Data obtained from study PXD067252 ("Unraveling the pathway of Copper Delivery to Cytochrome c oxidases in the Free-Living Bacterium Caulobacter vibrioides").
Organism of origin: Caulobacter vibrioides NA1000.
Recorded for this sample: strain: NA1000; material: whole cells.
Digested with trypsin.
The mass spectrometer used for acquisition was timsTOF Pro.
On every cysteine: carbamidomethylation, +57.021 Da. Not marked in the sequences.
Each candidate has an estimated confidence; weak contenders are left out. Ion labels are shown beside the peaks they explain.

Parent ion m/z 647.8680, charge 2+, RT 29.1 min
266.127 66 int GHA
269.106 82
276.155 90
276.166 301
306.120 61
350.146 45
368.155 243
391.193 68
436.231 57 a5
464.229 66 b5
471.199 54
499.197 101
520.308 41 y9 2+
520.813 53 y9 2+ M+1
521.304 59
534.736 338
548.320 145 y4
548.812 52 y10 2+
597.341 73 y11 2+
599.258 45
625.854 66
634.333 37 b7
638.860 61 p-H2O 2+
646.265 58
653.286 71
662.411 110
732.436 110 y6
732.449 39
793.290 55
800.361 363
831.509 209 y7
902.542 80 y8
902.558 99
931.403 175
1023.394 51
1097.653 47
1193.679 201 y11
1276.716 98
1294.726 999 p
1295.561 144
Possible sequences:
* TPGHAVAIYPIR [high, 99%]
Mass error: +1.6 ppm
Explained intensity: 44%
Cleavages seen: 8 of 11
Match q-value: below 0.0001
Protein match: GumN superfamily protein (CCNA_00733, A0A0H3C5F2)
Observed mass: 1293.721 Da